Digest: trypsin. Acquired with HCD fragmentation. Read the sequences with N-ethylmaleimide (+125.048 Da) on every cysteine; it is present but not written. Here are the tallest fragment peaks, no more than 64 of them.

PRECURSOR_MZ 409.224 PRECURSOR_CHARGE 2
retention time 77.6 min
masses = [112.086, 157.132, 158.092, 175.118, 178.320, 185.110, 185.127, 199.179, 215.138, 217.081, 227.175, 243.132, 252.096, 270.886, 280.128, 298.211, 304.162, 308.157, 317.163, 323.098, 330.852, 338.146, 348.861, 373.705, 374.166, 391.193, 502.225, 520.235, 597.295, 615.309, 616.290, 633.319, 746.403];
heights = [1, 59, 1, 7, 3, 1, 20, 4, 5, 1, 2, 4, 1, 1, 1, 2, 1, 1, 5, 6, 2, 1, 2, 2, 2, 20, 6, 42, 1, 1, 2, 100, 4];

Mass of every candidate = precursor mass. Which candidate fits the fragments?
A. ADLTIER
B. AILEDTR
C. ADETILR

The answer is B. Per candidate, the matched b and y ions number 4 for A, 9 for B and 3 for C.

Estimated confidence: near certain, 99%
Annotation: [(633.32, "y_5"), (157.13, "a_2"), (520.24, "y_4"), (391.19, "y_3"), (185.13, "b_2"), (175.12, "y_1"), (502.23, "y_4-18"), (317.16, "y_5^2+"), (215.14, "LE-28 internal"), (746.40, "y_6"), (199.18, "IL-28 internal"), (243.13, "LE internal"), (227.18, "IL internal"), (298.21, "b_3"), (374.17, "y_3-17"), (616.29, "y_5-17"), (373.71, "y_6^2+"), (615.31, "y_5-18"), (158.09, "y_1-17"), (308.16, "y_5-18^2+"), (112.09, "imm(R-17)"), (217.08, "DT internal")]